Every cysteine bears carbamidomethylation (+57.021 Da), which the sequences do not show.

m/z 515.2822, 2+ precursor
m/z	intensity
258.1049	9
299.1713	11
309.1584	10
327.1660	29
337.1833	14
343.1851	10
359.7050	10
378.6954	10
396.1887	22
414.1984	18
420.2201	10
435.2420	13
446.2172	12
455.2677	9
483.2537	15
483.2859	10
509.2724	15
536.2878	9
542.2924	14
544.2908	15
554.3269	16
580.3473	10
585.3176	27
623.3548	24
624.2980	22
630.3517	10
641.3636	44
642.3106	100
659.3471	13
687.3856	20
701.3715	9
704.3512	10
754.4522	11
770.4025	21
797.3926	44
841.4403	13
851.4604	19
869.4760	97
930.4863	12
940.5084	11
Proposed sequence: VKPSAASIDAA
Confidence: secure
Precursor mass error: -0.4 ppm
Protein match: Streptavidin (P22629)
Location: 157-167
Fragment ions:
258.1049	y3-H2O
327.1660	int(PSAA)
414.1984	int(PSAAS)
435.2420	b9^2+
483.2859	b5
554.3269	b6
623.3548	b7-H2O
641.3636	b7
754.4522	b8
851.4604	b9-H2O
869.4760	b9
930.4863	y10
940.5084	b10

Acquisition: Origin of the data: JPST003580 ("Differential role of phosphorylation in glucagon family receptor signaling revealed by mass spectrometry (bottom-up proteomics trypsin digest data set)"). The sample under study is from Homo sapiens. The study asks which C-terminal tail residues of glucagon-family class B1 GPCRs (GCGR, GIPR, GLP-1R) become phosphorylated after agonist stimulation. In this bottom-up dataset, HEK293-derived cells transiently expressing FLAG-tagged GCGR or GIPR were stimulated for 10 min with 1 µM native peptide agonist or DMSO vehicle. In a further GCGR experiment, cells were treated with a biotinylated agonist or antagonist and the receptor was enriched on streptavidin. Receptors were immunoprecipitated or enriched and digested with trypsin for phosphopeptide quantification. Sample conditions: strain: FreeStyle 293-F; material: cells; treatment: biotinylated GCGR antagonist; dose: 1 µM; time: 10 min. Cleaved with trypsin.